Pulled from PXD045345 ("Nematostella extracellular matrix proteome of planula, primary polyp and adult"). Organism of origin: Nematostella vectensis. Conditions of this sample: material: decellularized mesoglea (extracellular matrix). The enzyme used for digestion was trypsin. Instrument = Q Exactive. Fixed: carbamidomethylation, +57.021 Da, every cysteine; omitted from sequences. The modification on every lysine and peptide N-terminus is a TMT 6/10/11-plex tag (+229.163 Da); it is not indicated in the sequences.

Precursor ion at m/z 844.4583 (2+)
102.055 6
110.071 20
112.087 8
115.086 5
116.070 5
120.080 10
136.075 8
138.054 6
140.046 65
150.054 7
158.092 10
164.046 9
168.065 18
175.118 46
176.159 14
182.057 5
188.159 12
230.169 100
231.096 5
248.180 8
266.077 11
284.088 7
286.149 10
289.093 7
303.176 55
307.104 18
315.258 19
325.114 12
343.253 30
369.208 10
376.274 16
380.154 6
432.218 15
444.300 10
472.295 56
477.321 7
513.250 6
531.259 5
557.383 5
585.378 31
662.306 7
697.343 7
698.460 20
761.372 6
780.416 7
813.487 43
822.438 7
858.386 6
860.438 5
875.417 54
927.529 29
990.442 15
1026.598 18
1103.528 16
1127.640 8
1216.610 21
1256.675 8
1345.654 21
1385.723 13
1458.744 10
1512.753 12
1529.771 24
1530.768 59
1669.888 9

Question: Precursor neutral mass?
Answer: 1686.902 Da, where the mass equals 2 times (m/z − 1.00728).

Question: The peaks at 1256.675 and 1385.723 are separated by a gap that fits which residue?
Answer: A gap of 129.048 fits glutamate (E), residue mass 129.043.

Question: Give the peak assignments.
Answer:
m/z 175.118: y1
m/z 303.176: y2
m/z 432.218: y3
m/z 662.306: y5
m/z 761.372: y6
m/z 875.417: y7
m/z 990.442: y8
m/z 1103.528: y9
m/z 1216.610: y10
m/z 1345.654: y11
m/z 343.253: b1
m/z 472.295: b2
m/z 585.378: b3
m/z 698.460: b4
m/z 813.487: b5
m/z 927.529: b6
m/z 1026.598: b7
m/z 1127.640: b8
m/z 1256.675: b9
m/z 1385.723: b10
m/z 158.092: y1-NH3
m/z 286.149: y2-NH3
m/z 858.386: y7-NH3
m/z 315.258: a1
m/z 444.300: a2
m/z 557.383: a3
m/z 231.096: int(TE)
m/z 102.055: imm. E
m/z 112.087: imm. R-NH3
m/z 230.169: cleaved tag

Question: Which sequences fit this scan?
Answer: {"LELLDNVTEEQR": "confident, 99%"}

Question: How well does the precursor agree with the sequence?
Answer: By calculation the m/z is 844.4568, which means an error of +1.7 ppm.

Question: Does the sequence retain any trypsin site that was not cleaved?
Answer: Missed cleavages: none.

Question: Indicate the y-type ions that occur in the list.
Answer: y1, y2, y3, y5, y6, y7, y8, y9, y10 and y11.